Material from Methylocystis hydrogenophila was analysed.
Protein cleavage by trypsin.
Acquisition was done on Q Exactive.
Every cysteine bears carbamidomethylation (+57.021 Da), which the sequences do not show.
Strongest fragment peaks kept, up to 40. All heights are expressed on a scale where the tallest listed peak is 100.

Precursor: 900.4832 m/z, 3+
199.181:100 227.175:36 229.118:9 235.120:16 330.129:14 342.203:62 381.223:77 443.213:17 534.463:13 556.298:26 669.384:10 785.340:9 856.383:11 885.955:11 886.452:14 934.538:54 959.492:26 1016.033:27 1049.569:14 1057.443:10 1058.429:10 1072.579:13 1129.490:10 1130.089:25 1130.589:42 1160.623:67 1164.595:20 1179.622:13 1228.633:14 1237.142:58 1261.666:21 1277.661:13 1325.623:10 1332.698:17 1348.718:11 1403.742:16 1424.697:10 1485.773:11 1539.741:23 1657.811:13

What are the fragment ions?
ion	m/z
y3 +PHK	381.223
y8	934.538
y9 +D	1049.569
y10 +D	1164.595
y11 +I	1277.661
y12 +A	1348.718
y13 +H	1485.773
y15 +GD	1657.811
y16++ +L	885.955
y17++ +F	959.492
y18++ +L	1016.033
y19++ +I	1072.579
y20++ +D	1130.089
y21++ +V	1179.622
y22++ +D	1237.142
b2 +LI	227.175
b3 +D	342.203
b5 +VD	556.298
b6 +I	669.384
y22-NH3++	1228.633
a2	199.181
internal-ID	229.118
internal-PH	235.120
internal-DVD	330.129
internal-IDVD	443.213
y16++ M+1	886.452
y20++ M+1	1130.589

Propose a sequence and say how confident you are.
{"LIDVDILFLGDHAIDDPELTLPHK": 0.99}